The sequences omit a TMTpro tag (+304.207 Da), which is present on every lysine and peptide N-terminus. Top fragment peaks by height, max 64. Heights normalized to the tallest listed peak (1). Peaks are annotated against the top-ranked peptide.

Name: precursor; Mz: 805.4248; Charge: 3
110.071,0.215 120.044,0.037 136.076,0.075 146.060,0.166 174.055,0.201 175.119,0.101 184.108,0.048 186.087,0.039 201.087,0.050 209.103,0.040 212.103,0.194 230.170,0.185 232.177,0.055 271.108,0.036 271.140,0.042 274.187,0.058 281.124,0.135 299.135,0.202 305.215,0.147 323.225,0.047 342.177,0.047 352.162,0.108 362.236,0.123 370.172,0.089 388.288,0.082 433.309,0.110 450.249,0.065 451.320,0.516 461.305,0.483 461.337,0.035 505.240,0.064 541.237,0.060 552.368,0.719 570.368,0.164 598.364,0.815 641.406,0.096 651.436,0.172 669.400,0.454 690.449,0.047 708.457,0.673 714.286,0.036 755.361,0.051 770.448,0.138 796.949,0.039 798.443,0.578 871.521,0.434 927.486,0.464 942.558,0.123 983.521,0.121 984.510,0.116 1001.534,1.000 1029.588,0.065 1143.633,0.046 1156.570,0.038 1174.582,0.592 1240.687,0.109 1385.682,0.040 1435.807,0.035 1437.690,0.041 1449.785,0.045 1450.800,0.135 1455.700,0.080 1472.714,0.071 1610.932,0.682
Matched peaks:
110.071: immonium H
136.076: immonium Y
184.108: int(PN-CO)
201.087: int(AE)
209.103: int(HA)
212.103: int(PN)
281.124: int(PNS-H2O)
299.135: int(PNS)
305.215: whole tag
362.236: b1
370.172: int(PNSA)
433.309: a2
451.320: y1
461.305: b2
552.368: y2
570.368: a3
598.364: b3
641.406: a4
651.436: y3
669.400: b4
690.449: y4-H2O
708.457: y4
770.448: a5
798.443: b5
871.521: y5
927.486: b6
942.558: y6
984.510: b7
1029.588: y7
1143.633: y8
1156.570: b8-H2O
1174.582: b8
1240.687: y9
1385.682: b10
1472.714: b11
Match: GVHAEEGW(kyn)PNSAYGVTK
Match probability: 90%
Runners-up: none in contention
PTMs: oxidation to kynurenine on W8; Formula: C95[13C]14H166N24[15N]4O33; Precursor mass error: +0.1 ppm; Bonds covered: 16 of 16

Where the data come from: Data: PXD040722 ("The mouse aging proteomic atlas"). This sample is of Mus musculus origin. Sample details: strain: C57BL/6J; genotype: wild type; mixed in run: ages 6, 15, 24 and 30 months. Peptides were generated by digestion with trypsin. Measured on Orbitrap Fusion Lumos.